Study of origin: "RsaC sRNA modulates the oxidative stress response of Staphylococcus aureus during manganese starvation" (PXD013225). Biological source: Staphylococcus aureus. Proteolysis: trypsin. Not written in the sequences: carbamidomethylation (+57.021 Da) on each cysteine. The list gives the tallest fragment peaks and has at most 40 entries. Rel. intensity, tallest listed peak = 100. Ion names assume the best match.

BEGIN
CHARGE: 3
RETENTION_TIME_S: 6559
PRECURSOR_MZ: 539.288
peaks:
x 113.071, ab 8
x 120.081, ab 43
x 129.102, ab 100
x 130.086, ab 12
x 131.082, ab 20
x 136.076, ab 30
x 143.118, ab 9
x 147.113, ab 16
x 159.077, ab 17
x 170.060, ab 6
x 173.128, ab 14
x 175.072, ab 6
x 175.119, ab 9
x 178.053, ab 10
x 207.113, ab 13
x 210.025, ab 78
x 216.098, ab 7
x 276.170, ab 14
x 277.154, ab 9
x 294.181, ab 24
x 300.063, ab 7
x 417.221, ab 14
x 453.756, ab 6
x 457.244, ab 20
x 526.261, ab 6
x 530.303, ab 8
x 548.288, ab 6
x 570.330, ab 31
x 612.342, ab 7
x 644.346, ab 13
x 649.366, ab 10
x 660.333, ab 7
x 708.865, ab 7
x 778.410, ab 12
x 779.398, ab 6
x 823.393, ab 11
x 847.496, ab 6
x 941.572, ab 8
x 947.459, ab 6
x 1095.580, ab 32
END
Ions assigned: 147.113 y1 +K, 294.181 y2 +F, 457.244 y3 +Y, 570.330 y4 +I, 1095.580 y9, 612.342 y10++ +K, 159.077 b2 +AS, 947.459 b9, 129.102 y1-H2O, 130.086 y1-NH3, 276.170 y2-H2O, 277.154 y2-NH3, 131.082 a2, 175.072 int SS, 216.098 int TN, 526.261 int PTNNV, 120.081 immonium F, 136.076 immonium Y
Possible peptides: {"ASSFKPTNNVIYFK": "high, 99%"}
Backbone bonds with an ion: 8 of 13 | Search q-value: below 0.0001 | Protein: Putative phosphoesterase SAV1015 (SAV1015, Q99V77) | Protein positions: 72-85 | Organism: Staphylococcus aureus | Neutral mass: 1614.842 Da